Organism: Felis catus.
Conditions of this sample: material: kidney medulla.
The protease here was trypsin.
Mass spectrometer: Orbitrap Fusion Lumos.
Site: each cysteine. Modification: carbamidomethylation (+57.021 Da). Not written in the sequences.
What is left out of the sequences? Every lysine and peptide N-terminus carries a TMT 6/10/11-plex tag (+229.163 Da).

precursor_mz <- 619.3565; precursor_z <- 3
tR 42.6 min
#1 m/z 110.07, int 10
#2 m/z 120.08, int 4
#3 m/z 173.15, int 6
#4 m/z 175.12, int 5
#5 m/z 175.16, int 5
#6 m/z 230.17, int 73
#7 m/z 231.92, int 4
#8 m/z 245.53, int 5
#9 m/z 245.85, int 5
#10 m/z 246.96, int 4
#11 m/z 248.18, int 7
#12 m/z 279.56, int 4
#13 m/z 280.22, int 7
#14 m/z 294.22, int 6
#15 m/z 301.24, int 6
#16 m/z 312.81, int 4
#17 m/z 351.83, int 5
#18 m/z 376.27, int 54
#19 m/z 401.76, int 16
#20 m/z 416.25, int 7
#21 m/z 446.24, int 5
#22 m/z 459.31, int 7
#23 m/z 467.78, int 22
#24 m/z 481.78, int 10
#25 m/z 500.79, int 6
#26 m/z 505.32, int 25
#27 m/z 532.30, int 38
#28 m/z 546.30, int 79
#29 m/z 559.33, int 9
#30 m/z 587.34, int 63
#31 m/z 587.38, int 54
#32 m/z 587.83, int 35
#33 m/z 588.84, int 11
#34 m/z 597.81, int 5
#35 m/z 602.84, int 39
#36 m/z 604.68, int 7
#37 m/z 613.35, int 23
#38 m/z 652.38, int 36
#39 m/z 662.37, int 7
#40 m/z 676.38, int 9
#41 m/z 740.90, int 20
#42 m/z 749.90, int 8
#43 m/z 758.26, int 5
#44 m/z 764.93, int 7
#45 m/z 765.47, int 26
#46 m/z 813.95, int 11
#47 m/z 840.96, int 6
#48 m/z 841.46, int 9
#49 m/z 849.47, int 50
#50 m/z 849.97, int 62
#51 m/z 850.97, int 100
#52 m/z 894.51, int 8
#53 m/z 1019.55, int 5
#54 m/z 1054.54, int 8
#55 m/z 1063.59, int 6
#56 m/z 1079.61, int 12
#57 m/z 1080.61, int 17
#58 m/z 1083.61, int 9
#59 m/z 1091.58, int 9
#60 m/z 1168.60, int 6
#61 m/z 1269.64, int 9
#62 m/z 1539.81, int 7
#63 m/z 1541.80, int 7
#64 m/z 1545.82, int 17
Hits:
1. KTNCELFEK: 0.99
Chemical formula: C74[13C]12H141N16[15N]3O23S
Theoretical neutral mass: 1855.0482 Da
Explained intensity: 39%
Bonds covered: 8 of 8
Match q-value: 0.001
Protein match: Albumin (ALB, P49064)
Position in protein: 413-421
Taxon: Felis catus
What each peak is: Imm-F = 120.08 | tag ion = 230.17 | b1++ = 294.22 | y1+ = 376.27 | b3++ = 401.76 | b4++ = 481.78 | y2+ = 505.32 | b5++ = 546.30 | b6++ = 602.84 | precursor-H2O+++ = 613.35 | y3+ = 652.38 | b7++ = 676.38 | b8++ = 740.90 | y4+ = 765.47 | y5+ = 894.51 | y6+ = 1054.54 | y7+ = 1168.60 | y8+ = 1269.64